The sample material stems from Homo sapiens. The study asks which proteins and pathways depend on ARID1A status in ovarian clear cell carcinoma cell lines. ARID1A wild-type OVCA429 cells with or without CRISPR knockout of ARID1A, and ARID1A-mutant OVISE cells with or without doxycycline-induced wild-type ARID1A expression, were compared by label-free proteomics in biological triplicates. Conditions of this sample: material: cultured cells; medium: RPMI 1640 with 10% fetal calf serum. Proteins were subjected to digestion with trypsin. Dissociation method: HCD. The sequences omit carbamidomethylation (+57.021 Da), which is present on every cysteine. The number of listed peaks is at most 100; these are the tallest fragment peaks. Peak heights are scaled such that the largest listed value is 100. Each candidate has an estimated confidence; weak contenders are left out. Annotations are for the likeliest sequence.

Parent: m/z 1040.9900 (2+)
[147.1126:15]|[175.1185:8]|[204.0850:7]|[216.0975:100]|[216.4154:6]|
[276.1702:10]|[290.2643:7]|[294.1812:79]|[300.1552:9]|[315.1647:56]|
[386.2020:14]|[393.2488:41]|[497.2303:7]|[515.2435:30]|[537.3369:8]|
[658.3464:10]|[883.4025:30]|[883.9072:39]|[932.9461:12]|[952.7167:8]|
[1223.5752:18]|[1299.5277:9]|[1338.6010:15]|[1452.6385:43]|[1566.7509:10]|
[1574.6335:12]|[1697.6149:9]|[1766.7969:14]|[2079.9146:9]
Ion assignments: 147.1126 (y1) | 216.0975 (b2) | 276.1702 (y2-H2O) | 294.1812 (y2) | 300.1552 (internal VAE) | 315.1647 (b3) | 386.2020 (b4) | 393.2488 (y3) | 497.2303 (b5-H2O) | 515.2435 (b5) | 883.4025 (y15++) | 883.9072 (y15++ 13C) | 932.9461 (y16++) | 1223.5752 (y10) | 1338.6010 (y11) | 1452.6385 (y12) | 1574.6335 (b14)
Top hit: SQVAELNDDDKDDEIVFK isolated at M+1
Confidence: high, 90%
Molecular formula: C88H138N22O36; Calculated mass: 2078.9644 Da; Share of listed intensity explained: 83%; Bond coverage: 11 of 17; From protein: MKI67 FHA domain-interacting nucleolar phosphoprotein (NIFK, Q9BYG3); Stretches of unproven order: S1-Q2, D9-E14